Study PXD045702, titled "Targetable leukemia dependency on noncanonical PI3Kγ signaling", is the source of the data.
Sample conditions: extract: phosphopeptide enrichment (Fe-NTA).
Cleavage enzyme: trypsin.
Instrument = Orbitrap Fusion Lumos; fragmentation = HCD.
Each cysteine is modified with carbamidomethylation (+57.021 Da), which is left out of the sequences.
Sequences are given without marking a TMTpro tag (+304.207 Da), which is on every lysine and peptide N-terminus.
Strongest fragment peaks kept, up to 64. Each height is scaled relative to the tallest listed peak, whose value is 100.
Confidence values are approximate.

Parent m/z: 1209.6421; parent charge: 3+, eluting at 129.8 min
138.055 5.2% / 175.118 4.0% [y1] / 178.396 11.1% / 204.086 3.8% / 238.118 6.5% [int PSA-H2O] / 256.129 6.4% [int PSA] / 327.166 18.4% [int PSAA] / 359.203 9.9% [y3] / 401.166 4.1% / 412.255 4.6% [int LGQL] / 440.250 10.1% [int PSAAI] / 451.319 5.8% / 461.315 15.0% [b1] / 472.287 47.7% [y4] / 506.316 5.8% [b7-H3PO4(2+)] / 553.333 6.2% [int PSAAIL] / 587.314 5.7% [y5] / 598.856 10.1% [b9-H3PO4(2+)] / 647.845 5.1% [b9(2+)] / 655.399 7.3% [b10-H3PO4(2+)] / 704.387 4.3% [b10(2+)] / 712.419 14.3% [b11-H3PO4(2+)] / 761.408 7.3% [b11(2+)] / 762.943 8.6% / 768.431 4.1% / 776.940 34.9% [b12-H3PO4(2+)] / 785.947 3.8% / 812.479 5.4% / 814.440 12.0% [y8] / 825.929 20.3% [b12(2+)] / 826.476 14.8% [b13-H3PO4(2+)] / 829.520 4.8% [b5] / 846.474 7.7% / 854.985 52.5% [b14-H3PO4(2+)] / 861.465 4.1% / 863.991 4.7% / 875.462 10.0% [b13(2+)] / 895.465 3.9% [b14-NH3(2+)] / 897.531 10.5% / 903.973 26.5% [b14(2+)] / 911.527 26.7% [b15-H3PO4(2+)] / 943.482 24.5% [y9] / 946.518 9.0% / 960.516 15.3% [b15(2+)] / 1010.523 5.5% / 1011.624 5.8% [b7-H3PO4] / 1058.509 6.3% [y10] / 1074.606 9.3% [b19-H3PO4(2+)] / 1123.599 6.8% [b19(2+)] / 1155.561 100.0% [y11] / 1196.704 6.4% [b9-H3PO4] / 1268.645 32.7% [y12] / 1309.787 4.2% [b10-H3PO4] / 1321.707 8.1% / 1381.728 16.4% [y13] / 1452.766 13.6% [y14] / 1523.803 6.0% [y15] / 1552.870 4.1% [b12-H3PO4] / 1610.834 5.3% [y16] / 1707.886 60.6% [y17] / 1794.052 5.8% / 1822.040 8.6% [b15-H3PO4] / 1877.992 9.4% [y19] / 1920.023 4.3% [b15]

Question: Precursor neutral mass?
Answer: A neutral mass of 3625.904 Da follows from (m/z − 1.00728) × 3.

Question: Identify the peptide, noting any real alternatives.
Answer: RPLSAS[Phospho]LGQLNEVGLPSAAILPDEGAVDLPSR
Est. probability: 0.95

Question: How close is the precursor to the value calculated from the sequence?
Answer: m/z calculated: 1209.6420. Resulting error: +0.1 ppm.